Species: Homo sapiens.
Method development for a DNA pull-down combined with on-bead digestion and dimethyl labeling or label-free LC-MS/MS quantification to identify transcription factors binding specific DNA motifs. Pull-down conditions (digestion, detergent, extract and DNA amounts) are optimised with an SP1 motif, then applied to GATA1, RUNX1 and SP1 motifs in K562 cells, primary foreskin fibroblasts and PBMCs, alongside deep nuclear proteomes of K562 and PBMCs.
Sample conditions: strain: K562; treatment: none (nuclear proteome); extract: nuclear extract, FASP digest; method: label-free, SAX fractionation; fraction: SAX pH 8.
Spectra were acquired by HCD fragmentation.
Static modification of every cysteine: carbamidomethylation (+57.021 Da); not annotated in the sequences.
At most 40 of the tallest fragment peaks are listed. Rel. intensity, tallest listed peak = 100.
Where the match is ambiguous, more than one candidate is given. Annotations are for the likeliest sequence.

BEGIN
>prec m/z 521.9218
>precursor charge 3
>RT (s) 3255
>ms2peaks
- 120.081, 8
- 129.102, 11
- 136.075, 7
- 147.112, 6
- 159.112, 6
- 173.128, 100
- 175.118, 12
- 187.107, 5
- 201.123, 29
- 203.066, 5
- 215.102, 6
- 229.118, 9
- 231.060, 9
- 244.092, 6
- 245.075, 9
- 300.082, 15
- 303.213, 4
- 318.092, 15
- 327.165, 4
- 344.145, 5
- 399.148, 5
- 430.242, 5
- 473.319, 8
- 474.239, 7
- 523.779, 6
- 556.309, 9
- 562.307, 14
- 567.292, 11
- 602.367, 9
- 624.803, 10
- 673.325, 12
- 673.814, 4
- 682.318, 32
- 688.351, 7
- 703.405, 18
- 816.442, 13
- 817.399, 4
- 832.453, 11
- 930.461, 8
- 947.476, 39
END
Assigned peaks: 175.12: y1 +R, 303.21: y2 +K, 473.32: y4 +AV, 703.41: y6 +TE, 832.45: y7 +E, 947.48: y8 +D, 474.24: y8++, 523.78: y9++ +V, 567.29: y10++ +S, 624.80: y11++ +D, 682.32: y12++ +D, 201.12: b2 +SL, 173.13: a2, 159.11: internal SV-CO, 187.11: internal SV, 203.07: internal DS, 215.10: internal VD, 229.12: internal LD, 231.06: internal DD, 245.08: internal DE, 300.08: internal DDS-H2O, 318.09: internal DDS, 344.15: internal LDD
First choice: SLDDSVDETEAVKR (99%)
Molecular formula: C63H106N18O28 | Bonds covered: 10 of 13 | From protein: Serrate RNA effector molecule homolog (SRRT, Q9BXP5) | Neutral mass: 1562.744 Da